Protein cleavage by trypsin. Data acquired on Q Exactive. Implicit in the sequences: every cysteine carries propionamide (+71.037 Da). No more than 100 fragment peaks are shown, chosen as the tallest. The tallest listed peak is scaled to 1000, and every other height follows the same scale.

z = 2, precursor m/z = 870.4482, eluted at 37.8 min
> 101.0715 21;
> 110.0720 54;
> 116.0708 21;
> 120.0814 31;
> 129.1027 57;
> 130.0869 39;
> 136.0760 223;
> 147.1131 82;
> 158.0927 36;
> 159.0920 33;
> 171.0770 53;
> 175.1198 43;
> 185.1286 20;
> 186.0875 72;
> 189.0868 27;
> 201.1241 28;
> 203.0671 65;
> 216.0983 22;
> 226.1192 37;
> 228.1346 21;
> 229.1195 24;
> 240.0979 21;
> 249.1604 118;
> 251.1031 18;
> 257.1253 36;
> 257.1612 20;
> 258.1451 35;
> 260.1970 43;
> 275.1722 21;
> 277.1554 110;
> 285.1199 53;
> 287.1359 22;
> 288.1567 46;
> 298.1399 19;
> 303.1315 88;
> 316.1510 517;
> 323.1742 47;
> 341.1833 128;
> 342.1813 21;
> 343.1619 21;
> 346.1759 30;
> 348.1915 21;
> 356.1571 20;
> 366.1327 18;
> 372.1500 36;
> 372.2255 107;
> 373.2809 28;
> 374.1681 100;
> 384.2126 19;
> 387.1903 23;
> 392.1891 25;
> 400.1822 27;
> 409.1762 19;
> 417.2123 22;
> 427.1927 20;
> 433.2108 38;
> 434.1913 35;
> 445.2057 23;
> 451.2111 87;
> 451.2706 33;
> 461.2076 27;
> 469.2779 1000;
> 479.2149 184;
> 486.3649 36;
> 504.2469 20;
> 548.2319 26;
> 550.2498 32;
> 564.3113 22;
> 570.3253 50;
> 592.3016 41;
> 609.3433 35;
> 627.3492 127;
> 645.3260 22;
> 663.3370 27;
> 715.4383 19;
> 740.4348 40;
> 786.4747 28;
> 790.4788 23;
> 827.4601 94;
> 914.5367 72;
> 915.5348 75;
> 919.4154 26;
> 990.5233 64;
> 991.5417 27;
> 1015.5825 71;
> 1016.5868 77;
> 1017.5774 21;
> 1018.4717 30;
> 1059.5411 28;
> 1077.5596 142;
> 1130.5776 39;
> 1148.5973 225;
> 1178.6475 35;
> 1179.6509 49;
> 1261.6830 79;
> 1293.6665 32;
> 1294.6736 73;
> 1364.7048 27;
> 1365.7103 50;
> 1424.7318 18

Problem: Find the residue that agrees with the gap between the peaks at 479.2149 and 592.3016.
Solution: A gap of 113.0867 fits leucine or isoleucine (L/I), residue mass 113.0841.

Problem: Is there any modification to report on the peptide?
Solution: No, none.

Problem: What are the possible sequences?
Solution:
- SDLYIASYSIGTPPQK | high

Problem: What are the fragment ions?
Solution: 147.11 -> y1 +K | 275.17 -> y2 +Q | 372.23 -> y3 +P | 469.28 -> y4 +P | 570.33 -> y5 +T | 627.35 -> y6 +G | 740.43 -> y7 +I | 827.46 -> y8 +S | 990.52 -> y9 +Y | 1077.56 -> y10 +S | 1148.60 -> y11 +A | 1261.68 -> y12 +I | 203.07 -> b2 +SD | 316.15 -> b3 +L | 479.21 -> b4 +Y | 592.30 -> b5 +I | 663.34 -> b6 +A | 129.10 -> y1-H2O | 130.09 -> y1-NH3 | 257.16 -> y2-H2O | 258.15 -> y2-NH3 | 451.27 -> y4-H2O | 609.34 -> y6-H2O | 1059.54 -> y10-H2O | 1130.58 -> y11-H2O | 298.14 -> b3-H2O | 461.21 -> b4-H2O | 645.33 -> b6-H2O | 288.16 -> a3 | 185.13 -> IA internal | 201.12 -> SI internal | 226.12 -> PQ internal | 229.12 -> DL internal | 249.16 -> LY-CO internal | 251.10 -> SY internal | 277.16 -> LY internal | 323.17 -> PPQ internal | 348.19 -> YIA internal | 409.18 -> ASYS internal | 101.07 -> imm(Q) | 136.08 -> imm(Y)

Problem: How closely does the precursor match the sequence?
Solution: Theoretical m/z 870.4462; mass error +2.3 ppm.

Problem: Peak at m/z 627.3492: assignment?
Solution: m/z 627.3492 = y6; the last 6 residues (GTPPQK), charge 1+.

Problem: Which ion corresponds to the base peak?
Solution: mz=469.2779; ion=y4; description=the last 4 residues (PPQK), charge 1+

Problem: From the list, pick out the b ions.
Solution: b2, b3, b4, b5 and b6.